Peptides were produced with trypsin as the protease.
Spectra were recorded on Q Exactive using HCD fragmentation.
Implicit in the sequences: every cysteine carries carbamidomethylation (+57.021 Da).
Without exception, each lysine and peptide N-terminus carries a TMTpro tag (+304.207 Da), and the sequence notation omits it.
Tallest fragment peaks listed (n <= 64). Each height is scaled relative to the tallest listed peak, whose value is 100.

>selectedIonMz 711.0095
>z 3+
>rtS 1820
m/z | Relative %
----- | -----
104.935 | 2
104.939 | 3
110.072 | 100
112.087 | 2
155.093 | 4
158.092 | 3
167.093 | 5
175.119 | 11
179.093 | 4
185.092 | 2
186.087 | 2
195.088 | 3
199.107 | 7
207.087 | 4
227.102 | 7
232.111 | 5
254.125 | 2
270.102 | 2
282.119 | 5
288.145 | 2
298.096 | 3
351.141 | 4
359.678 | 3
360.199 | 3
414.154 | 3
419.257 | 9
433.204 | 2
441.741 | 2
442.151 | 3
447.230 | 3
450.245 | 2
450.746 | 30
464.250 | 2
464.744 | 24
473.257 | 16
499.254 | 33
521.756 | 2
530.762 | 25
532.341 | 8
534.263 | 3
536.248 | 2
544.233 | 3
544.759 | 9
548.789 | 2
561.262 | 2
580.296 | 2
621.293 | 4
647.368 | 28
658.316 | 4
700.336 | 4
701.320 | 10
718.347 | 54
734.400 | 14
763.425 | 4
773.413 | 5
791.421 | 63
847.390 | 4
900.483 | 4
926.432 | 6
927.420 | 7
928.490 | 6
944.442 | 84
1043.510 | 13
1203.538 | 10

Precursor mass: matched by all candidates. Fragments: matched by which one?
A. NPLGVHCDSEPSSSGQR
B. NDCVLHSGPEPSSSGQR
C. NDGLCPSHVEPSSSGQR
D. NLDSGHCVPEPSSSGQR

D, sequence NLDSGHCVPEPSSSGQR. Number of matched b and y ions: 9 for A, 12 for B, 9 for C and 18 for D.

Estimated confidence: 99%
Explained peaks:
ion	m/z
y1	175.12
y3	360.20
y4	447.23
y5	534.26
y6	621.29
y7	718.35
y7^2	359.68
y8	847.39
y9	944.44
y10	1043.51
y11	1203.54
b1	419.26
b2	532.34
b3	647.37
b4	734.40
b5	791.42
b6^2	464.74
b7^2	544.76
y1-NH3	158.09
y7-H2O	700.34
y7-NH3	701.32
y9-H2O	926.43
y9-NH3	927.42
b5-H2O	773.41
b7-NH3^2	536.25
a5	763.43
int GH-CO	167.09
int PS	185.09
int GQ	186.09
int GH	195.09
int PE-CO	199.11
int PE	227.10
int HC-CO	270.10
int SGH	282.12
int HC	298.10
int SGHC	442.15
int PSSSGQ	544.23
imm H	110.07
imm R-NH3	112.09